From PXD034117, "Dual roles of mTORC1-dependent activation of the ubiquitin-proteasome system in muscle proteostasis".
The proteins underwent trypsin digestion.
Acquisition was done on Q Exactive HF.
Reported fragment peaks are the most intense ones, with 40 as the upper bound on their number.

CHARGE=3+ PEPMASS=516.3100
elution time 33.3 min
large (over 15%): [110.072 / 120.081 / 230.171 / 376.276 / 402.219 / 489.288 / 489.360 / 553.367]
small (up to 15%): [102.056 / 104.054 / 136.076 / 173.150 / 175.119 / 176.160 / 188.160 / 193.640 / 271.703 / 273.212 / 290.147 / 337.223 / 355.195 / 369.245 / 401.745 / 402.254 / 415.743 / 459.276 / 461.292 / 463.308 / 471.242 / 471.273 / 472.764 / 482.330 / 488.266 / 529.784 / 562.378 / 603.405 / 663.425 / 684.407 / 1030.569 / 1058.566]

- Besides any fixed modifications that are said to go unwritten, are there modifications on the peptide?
  Yes, it is modified: a TMT 6/10/11-plex tag on the N-terminus and a TMT 6/10/11-plex tag on K9.

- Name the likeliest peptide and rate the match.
  * (+229.16)-RLAMENNIK(+229.16) [0.99]

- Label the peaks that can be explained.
  E immonium 102.06; M immonium 104.05; b(1)++ 193.64; cleaved tag 230.17; y(1) 376.28; b(5)++ 415.74; b(6)++ 472.76; b(2)-NH3 482.33; y(2) 489.36; b(7)++ 529.78; b(3)-NH3 553.37; y(3) 603.41; b(4)-NH3 684.41; a(7) 1030.57; b(7) 1058.57